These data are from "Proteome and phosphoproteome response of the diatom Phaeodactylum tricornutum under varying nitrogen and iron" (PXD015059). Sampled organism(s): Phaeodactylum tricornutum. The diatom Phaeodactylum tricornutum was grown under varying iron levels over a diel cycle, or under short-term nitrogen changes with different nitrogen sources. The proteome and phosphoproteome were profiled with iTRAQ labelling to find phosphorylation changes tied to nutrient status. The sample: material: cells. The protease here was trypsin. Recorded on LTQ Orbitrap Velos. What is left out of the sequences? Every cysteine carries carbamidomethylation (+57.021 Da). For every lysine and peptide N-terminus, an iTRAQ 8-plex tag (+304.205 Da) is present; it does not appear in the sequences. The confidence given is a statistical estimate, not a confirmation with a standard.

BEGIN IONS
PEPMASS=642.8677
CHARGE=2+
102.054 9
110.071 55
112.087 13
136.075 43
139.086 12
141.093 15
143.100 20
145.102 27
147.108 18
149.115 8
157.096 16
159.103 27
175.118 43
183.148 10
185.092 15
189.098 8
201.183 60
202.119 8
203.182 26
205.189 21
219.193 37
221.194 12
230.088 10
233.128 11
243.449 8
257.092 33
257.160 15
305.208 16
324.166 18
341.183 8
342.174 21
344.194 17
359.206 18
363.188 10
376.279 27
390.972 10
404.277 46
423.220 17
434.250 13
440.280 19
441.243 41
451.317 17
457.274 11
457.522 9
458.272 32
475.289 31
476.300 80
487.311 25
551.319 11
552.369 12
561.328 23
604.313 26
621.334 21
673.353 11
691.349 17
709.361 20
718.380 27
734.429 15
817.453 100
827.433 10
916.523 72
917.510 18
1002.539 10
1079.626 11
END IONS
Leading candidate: VM[Oxidation]LYPSRV [98%]
Mods: oxidation on M2
Formula: C51[13C]7H97N14[15N]O15S
Theoretical neutral mass: 1283.7214 Da
Precursor mass error: -0.5 ppm
Bond coverage: 4 of 7
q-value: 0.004
Species: Phaeodactylum tricornutum
Neutral mass: 1283.721 Da
Stretches of unproven order: P5-V8
Fragment assignments:
112.087  imm. R-NH3
136.075  imm. Y
257.160  y2-NH3
344.194  y3-NH3
359.206  y6-NH3^2
376.279  a1
404.277  b1
441.243  y4-NH3
458.272  y4
551.319  b2
604.313  y5-NH3
621.334  y5
734.429  y6
817.453  y7-CH4SO